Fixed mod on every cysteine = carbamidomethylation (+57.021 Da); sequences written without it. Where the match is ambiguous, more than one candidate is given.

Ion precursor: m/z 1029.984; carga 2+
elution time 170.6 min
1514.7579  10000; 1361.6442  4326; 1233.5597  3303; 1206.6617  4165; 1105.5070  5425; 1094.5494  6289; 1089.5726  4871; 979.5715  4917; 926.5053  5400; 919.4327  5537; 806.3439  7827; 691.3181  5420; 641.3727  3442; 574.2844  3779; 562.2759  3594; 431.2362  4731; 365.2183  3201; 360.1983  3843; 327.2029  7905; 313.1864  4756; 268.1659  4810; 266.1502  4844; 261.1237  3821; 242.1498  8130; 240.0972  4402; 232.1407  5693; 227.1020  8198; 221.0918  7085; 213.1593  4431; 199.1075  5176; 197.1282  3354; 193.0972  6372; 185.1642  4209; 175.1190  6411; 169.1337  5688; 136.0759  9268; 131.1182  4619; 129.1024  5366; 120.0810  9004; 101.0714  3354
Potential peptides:
* LQAEQQQQWIDEMAQGR [99%]
Backbone bonds with an ion: 12 of 16; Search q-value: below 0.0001; Precursor neutral mass: 2057.953 Da; Order taken from the database: L1-Q2, E4-Q7
Interpreted peaks:
immonium Q	101.0714
y1	175.1190
y2	232.1407
b2	242.1498
b3	313.1864
y3	360.1983
y4	431.2362
y5	562.2759
y6	691.3181
y7	806.3439
y8	919.4327
y9	1105.5070
y10	1233.5597

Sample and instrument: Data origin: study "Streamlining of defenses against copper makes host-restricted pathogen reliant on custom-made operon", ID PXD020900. The specimen is from Bordetella bronchiseptica. The sample: material: cells; medium: Stainer-Scholte medium. The protein sample was treated with trypsin for digestion. MS instrument: Q Exactive.